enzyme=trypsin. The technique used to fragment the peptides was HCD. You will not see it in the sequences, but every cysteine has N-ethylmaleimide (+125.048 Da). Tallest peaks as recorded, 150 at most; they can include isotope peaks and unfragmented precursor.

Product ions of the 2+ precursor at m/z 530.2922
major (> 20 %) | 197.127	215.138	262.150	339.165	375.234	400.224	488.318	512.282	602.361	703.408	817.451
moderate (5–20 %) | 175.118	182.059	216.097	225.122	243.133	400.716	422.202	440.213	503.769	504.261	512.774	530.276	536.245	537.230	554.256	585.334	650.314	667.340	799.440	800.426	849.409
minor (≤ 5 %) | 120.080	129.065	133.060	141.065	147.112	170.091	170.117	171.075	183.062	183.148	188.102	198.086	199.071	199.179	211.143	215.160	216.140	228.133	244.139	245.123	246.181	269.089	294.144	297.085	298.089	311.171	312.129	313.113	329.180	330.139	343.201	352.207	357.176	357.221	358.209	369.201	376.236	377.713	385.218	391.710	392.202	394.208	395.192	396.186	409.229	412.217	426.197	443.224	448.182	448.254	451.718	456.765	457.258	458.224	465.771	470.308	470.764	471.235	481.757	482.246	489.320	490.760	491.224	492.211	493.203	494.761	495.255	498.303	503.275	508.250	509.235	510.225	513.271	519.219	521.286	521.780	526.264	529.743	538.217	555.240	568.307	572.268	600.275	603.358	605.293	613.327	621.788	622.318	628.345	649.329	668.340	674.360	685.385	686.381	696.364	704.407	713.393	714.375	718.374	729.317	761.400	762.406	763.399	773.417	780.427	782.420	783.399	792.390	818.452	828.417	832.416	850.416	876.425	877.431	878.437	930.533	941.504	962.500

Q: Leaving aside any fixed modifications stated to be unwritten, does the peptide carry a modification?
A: No, none.

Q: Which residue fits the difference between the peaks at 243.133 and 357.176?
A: Measured gap 114.043 versus residue mass 114.043: a match to asparagine (N).

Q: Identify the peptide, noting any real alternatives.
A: ELNTNLLSR
Assignment confidence: 99%

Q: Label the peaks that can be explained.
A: y1 175.12 | internal NT-CO 188.10 | internal NT-H2O 198.09 | a2 215.14 | internal NT 216.10 | a2 M+1 216.14 | b2-H2O 225.12 | internal LN 228.13 | b2 243.13 | y2-H2O 244.14 | y2-NH3 245.12 | y2 262.15 | internal NTN-H2O 312.13 | a3 329.18 | internal NTN 330.14 | b3-H2O 339.17 | y6-H2O²⁺ 343.20 | y6²⁺ 352.21 | b3 357.18 | y3-H2O 357.22 | y3-NH3 358.21 | y3 375.23 | y3 M+1 376.24 | y7-H2O²⁺ 400.22 | y7-NH3²⁺ 400.72 | y7²⁺ 409.23 | b4-H2O 440.21 | internal LNTN 443.22 | y8-H2O²⁺ 456.77 | y8-NH3²⁺ 457.26 | b4 458.22 | y8²⁺ 465.77 | y4-H2O 470.31 | y4 488.32 | y4 M+1 489.32 | precursor-H2O²⁺ 521.29 | precursor-NH3²⁺ 521.78 | b5-H2O 554.26 | b5-NH3 555.24 | b5 572.27 | y5-NH3 585.33 | y5 602.36 | b6-H2O 667.34 | b6-H2O M+1 668.34 | y6-NH3 686.38 | y6 703.41 | y6 M+1 704.41 | b7-H2O 780.43 | y7-H2O 799.44 | y7-NH3 800.43 | y7 817.45 | y7 M+1 818.45 | y8 930.53